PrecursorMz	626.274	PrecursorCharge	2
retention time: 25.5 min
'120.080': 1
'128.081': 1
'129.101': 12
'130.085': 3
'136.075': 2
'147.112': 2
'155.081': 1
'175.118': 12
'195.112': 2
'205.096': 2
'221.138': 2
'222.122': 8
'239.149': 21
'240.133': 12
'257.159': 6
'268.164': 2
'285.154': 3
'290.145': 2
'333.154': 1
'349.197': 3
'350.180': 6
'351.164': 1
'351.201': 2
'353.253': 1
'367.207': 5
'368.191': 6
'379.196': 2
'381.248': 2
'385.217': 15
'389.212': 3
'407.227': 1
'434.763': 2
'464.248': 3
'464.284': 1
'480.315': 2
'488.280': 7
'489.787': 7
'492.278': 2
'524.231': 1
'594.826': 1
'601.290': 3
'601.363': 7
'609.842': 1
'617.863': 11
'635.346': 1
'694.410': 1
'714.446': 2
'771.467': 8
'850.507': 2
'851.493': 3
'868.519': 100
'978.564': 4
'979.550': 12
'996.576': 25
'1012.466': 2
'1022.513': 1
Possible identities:
1. FGPAMM[+15.9949]PGGDQK [50%]
2. FGPAM[+15.9949]MPGGDQK [40%]
The peaks do not settle the modification site.
From protein: 6-phosphogluconate dehydrogenase, decarboxylating (Fjoh_4799, A5FAH3)
Taxon: Flavobacterium johnsoniae
Annotated peaks under the best match:
- 147.112: y1+ +K
- 601.290: y6+
- 524.231: y10++
- 205.096: b2+ +FG
- 129.101: y1-H2O+
- 130.085: y1-NH3+
- 120.080: Imm-F
Further peaks fit a co-eluting peptide: QKQPGLIVVDR (2+), giving y1+ 175.118, b2+ 257.159, y2+ 290.145, b3+ 385.217, y3+ 389.212, y4+ 488.280, y5+ 601.363, y6+ 714.446, y7+ 771.467

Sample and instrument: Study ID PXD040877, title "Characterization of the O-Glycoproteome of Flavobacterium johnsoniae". organism=Flavobacterium johnsoniae UW101. Conditions of this sample: strain: UW101; material: soluble fraction; extract: SDS-PAGE gel bands, trypsin digest. enzyme=trypsin. Instrument = Orbitrap Fusion Lumos.